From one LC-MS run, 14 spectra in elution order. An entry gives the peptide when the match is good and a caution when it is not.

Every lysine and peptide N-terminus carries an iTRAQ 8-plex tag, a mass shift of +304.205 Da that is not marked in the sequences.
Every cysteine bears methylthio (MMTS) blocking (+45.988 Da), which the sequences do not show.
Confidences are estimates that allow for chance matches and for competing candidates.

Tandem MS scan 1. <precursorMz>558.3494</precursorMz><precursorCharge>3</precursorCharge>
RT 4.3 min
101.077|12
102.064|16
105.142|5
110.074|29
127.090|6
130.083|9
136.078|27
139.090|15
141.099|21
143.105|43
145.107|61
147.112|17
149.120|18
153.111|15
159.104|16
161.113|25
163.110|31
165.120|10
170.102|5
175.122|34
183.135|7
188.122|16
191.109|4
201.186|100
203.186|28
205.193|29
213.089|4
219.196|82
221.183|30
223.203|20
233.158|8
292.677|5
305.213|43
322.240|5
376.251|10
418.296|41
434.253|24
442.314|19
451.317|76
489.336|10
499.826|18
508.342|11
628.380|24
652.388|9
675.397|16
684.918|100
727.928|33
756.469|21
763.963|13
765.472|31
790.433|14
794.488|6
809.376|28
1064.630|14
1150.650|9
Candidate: LAADDKK, fair
Peak assignments: y1 = 451.317 | y2(2+) = 442.314 | y3(2+) = 499.826 | y6(2+) = 628.380 | b1 = 418.296 | b2 = 489.336 | b4 = 675.397 | b5 = 790.433 | whole tag = 305.213

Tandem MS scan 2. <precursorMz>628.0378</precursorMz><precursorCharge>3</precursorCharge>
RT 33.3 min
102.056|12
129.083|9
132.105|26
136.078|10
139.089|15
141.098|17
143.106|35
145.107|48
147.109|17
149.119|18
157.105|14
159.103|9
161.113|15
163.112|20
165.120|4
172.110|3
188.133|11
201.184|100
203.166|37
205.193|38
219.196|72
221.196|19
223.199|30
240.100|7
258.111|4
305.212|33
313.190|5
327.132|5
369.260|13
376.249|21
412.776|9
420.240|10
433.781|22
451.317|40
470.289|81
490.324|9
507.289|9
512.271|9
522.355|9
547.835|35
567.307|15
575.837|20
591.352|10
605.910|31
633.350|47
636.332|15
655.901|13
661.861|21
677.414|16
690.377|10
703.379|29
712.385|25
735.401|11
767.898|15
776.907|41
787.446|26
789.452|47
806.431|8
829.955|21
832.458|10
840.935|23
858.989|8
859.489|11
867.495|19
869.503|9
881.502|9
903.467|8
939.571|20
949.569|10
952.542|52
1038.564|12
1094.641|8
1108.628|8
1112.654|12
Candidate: KEIDSYSK, fair
Peak assignments: y1 = 451.317 | y5 = 903.467 | b1(2+) = 369.260 | b2(2+) = 433.781 | b3(2+) = 490.324 | b4(2+) = 547.835 | b5(2+) = 591.352 | immonium E = 102.056 | whole tag = 305.212

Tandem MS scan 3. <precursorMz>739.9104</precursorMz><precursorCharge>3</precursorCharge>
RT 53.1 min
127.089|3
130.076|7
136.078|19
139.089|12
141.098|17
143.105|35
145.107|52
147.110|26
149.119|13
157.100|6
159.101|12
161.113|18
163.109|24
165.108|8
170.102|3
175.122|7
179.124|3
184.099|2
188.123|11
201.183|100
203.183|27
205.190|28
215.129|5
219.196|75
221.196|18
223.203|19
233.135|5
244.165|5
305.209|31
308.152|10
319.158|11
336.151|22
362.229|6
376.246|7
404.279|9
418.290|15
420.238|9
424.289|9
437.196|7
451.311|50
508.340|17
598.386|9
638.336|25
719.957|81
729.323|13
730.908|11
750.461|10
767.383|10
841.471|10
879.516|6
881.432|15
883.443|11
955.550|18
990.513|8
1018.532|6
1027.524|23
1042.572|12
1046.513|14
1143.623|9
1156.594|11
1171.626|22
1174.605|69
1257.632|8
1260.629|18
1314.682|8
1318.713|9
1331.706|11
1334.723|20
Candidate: unidentified

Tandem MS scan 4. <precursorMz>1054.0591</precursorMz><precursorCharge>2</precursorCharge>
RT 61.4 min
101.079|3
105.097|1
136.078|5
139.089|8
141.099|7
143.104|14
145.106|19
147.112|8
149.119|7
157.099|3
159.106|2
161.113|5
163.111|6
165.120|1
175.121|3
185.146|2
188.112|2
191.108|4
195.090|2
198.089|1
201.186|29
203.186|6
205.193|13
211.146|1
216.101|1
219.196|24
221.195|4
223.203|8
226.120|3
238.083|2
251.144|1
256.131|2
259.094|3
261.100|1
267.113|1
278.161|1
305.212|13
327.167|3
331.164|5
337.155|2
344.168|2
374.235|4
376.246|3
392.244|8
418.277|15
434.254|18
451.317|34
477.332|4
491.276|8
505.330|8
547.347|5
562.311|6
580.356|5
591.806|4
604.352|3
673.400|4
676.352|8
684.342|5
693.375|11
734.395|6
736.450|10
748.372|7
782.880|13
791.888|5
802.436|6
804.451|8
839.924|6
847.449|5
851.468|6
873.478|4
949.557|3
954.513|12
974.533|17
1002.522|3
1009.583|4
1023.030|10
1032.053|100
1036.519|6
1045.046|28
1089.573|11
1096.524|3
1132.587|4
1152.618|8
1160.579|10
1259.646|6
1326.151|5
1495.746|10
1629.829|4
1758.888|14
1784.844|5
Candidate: no peptide assigned

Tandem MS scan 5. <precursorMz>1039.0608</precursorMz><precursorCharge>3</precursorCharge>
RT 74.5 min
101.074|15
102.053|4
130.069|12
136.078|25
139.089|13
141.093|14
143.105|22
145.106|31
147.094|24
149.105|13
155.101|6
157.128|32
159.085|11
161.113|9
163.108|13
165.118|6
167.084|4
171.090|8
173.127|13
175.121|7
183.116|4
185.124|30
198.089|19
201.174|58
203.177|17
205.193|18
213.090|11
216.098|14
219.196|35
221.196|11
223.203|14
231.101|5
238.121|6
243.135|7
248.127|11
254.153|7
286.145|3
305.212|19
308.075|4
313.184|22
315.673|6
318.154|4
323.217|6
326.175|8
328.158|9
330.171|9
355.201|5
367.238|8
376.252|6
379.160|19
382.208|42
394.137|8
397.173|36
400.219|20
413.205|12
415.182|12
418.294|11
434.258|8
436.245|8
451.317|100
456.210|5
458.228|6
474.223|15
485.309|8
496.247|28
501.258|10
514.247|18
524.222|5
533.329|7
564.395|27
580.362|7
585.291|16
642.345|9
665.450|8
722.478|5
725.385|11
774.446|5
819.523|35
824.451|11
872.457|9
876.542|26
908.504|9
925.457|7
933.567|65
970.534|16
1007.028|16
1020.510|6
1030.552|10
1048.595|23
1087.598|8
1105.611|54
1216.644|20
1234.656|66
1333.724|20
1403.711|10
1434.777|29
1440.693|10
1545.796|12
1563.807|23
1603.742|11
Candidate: not identified

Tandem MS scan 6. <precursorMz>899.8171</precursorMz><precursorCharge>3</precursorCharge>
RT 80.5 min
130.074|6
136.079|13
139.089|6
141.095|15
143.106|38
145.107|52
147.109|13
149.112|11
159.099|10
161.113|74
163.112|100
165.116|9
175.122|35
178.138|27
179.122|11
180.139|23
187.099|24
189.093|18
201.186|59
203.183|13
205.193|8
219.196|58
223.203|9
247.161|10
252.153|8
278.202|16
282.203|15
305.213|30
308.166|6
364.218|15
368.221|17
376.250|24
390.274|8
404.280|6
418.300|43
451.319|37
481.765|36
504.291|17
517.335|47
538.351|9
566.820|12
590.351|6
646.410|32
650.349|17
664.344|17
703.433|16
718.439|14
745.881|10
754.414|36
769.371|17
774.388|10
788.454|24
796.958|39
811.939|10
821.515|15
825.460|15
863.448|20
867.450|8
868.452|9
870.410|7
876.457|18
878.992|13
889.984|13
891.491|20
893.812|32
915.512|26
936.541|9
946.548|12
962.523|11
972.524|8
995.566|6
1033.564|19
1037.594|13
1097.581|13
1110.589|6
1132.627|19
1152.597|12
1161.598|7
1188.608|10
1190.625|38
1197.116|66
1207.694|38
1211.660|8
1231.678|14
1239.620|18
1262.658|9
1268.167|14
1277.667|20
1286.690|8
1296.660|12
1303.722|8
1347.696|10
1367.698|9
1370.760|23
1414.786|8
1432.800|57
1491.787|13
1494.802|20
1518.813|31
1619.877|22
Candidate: not identified

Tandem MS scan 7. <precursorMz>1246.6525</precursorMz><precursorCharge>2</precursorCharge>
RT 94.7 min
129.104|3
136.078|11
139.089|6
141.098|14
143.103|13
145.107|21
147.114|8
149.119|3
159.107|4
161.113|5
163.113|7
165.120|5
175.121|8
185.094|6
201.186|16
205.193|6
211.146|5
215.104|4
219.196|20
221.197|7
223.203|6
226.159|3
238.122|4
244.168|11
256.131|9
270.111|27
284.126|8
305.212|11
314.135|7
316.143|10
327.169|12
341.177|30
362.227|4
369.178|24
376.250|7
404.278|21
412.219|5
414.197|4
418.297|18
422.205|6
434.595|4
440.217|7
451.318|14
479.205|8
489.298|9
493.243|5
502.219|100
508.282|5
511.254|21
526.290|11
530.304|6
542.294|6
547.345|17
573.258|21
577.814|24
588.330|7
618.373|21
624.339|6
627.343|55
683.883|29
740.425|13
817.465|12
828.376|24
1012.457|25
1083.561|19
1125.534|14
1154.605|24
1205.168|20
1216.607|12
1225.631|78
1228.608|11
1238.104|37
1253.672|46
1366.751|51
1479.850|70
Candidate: not identified

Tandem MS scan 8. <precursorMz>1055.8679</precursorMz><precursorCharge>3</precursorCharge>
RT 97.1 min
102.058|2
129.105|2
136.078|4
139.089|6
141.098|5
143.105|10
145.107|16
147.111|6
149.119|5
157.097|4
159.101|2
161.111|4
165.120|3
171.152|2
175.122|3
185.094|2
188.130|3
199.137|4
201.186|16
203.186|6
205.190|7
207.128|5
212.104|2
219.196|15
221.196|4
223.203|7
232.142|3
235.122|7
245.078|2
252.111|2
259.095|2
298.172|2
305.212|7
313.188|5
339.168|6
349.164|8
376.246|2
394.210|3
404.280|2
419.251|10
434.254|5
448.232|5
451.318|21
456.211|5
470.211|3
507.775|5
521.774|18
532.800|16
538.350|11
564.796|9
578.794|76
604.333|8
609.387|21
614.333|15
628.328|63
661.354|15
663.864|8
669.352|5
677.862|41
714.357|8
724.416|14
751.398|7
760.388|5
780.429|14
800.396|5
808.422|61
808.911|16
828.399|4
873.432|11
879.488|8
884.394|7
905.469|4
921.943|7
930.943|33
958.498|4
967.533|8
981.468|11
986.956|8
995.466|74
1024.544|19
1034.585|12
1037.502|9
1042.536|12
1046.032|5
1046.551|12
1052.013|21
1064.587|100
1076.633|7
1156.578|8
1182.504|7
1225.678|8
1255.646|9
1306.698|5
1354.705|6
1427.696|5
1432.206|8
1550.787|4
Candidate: not identified
Several fragments fit a peptide of similar m/z: NNAGFPHNVVFDEDEIPSGVDASK, 3+, precursor 1056.20. Ions: y1 = 451.318 | y2 = 538.350 | b3 = 604.333 | y3 = 609.387 | b4 = 661.354 | y4 = 724.416 | b5 = 808.422 | y7 = 967.533 | b7 = 1042.536 | y8 = 1064.587 | b8 = 1156.578 | b9 = 1255.646 | y12 = 1550.787

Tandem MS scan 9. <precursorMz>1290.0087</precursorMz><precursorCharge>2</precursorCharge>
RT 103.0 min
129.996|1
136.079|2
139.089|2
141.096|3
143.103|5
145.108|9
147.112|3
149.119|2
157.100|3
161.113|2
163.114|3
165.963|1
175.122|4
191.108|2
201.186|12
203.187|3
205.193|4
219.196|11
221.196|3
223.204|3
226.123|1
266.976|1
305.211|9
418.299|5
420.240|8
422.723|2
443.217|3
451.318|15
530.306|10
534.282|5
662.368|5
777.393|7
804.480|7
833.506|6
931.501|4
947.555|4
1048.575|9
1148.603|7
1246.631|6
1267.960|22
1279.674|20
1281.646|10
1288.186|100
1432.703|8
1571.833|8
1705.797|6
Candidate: unassigned

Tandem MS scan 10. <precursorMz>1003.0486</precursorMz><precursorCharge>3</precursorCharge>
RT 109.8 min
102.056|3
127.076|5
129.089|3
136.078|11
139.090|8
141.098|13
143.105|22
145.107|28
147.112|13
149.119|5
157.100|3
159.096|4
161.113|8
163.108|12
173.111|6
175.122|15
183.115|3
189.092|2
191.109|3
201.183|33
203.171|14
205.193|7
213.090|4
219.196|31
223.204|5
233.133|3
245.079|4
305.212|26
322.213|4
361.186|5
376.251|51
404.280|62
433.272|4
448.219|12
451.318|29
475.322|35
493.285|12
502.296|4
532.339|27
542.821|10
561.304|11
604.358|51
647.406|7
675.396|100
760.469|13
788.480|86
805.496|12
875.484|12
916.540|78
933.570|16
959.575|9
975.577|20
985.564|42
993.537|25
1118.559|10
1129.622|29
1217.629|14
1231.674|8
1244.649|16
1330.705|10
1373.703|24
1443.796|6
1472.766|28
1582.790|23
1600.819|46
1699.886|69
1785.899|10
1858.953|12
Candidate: no peptide assigned

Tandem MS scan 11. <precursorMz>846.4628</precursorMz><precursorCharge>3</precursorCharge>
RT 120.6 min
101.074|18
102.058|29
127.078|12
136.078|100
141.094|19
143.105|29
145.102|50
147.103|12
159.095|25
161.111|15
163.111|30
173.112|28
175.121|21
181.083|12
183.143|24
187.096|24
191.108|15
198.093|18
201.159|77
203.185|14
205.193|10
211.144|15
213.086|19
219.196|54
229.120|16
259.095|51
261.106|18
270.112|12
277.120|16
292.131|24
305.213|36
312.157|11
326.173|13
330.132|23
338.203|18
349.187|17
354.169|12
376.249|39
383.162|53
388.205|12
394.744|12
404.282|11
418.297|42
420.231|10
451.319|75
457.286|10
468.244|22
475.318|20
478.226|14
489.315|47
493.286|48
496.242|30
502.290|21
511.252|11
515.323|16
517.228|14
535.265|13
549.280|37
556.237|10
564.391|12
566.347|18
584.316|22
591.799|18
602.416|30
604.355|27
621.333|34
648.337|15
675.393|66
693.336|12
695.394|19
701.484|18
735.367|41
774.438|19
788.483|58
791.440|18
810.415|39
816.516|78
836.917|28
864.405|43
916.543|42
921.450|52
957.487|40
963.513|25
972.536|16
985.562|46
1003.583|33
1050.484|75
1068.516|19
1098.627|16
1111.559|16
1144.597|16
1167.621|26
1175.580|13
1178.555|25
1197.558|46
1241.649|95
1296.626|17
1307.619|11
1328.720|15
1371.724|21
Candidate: LAIVDPASGDQPLFNEDK, good
Molecular formula: C99[13C]14H181N27[15N]2O36
Matched intensity: 12%
Bonds covered: 8 of 17
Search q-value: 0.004
Order taken from the database: A2-I3, P6-Q11, P12-N15
Peak assignments: y1 = 451.319 | y2 = 566.347 | y3 = 695.394 | b1 = 418.297 | b3 = 602.416 | b4 = 701.484 | b5 = 816.516 | b11 = 1371.724 | whole tag = 305.213

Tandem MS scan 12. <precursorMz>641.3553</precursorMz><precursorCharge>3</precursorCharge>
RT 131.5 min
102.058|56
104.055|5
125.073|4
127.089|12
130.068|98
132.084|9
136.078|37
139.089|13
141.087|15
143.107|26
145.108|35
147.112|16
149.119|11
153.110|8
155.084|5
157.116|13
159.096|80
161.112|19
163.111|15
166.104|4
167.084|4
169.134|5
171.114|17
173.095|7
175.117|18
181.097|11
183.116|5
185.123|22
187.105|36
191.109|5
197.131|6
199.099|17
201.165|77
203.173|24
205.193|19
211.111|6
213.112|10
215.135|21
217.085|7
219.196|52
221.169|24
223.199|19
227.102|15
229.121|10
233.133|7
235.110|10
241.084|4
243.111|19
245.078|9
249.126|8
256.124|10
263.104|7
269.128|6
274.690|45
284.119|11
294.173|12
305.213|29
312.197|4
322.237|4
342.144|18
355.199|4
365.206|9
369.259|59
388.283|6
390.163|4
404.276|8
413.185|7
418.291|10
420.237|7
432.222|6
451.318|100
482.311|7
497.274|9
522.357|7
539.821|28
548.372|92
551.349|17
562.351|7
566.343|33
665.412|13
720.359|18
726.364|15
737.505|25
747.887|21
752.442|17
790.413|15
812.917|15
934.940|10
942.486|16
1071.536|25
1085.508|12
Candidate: none found

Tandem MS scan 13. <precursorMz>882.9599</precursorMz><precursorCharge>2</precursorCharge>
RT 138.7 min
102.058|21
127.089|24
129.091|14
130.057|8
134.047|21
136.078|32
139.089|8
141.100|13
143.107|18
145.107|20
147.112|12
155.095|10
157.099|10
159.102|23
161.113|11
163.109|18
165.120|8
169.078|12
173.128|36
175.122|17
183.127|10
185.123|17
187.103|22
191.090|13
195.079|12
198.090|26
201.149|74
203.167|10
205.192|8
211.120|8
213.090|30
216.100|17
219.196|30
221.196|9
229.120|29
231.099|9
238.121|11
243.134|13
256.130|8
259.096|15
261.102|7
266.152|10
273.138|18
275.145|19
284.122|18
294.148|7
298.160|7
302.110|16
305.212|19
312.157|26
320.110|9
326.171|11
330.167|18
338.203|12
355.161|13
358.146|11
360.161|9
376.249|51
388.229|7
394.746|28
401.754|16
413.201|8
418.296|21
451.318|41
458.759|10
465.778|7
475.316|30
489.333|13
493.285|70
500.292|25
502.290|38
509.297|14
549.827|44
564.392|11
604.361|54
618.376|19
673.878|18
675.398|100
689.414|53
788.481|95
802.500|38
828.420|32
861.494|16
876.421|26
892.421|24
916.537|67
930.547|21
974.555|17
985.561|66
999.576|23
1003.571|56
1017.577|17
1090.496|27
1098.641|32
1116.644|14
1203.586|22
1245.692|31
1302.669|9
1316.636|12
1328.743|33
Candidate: unidentified

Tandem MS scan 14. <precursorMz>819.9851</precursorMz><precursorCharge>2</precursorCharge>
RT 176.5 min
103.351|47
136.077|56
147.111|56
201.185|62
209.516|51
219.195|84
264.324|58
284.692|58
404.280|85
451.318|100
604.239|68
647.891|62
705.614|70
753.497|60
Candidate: unidentified

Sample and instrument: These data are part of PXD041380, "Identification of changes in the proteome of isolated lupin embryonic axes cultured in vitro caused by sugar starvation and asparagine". Species in the dataset: Lupinus albus and Lupinus mutabilis. Recorded for this sample: material: embryonic axes; time: 96 h in vitro culture; medium: Heller medium. The peptides result from digestion with trypsin. These spectra were measured on Q Exactive.